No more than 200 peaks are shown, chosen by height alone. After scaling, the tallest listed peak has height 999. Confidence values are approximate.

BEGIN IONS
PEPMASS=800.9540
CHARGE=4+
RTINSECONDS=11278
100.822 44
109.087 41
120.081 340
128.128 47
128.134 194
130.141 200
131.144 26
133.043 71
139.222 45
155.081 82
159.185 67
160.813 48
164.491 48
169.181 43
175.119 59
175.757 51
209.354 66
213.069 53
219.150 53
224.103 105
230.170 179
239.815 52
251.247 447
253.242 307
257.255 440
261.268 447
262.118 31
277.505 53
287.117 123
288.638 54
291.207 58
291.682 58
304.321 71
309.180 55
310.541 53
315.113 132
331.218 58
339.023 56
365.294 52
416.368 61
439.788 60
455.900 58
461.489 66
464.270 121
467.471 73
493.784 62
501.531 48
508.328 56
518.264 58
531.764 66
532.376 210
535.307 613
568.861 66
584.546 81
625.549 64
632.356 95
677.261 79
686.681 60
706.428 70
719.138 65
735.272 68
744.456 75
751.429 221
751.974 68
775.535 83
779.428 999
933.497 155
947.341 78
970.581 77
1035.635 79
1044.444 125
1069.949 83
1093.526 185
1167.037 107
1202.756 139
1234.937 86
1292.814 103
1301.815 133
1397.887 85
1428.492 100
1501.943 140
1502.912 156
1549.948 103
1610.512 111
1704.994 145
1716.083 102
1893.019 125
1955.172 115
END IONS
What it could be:
1) (+229.16)-FSAPFPGC(+57.02)FVFNVSLVTK(+229.16)PDK(+229.16)R - 99%
PTMs: a TMT 6/10/11-plex tag on the N-terminus, carbamidomethylation on C8, a TMT 6/10/11-plex tag on K18 and a TMT 6/10/11-plex tag on K21
Molecular formula: C142[13C]12H237N32[15N]3O36S
Error: +1.4 ppm
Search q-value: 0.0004
Protein's organism: Mytilus galloprovincialis
Observed mass: 3199.787 Da
Marked peaks: 175.119 -> y1+, 532.376 -> y2+, 744.456 -> y4+, 1202.756 -> y6+, 1301.815 -> y7+, 1501.943 -> y9+, 464.270 -> b2+, 535.307 -> b3+, 632.356 -> b4+, 779.428 -> b5+, 933.497 -> b7+, 1093.526 -> b8+, 1397.887 -> y8-NH3+, 751.429 -> a5+, 315.113 -> int(PGC(+57.02)), 120.081 -> imm(F), 133.043 -> imm(C(cam)), 230.170 -> whole tag, 128.128 -> tag reporter, 128.134 -> tag reporter, 130.141 -> tag reporter, 131.144 -> tag reporter

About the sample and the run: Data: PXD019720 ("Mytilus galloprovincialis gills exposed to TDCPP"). Sample organism: Mytilus galloprovincialis. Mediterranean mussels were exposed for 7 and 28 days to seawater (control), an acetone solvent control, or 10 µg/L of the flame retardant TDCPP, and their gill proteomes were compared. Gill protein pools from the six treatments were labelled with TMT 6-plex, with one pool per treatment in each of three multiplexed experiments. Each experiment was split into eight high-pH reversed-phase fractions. Experimental condition: run type: fraction series; material: gills; mixed conditions: control, solvent control (acetone) and TDCPP 10 µg/L at 7 and 28 days; extract: high pH reversed-phase peptide fraction; fraction: fraction 8. Cleavage enzyme: trypsin. What were the spectra measured on? LTQ Orbitrap Elite.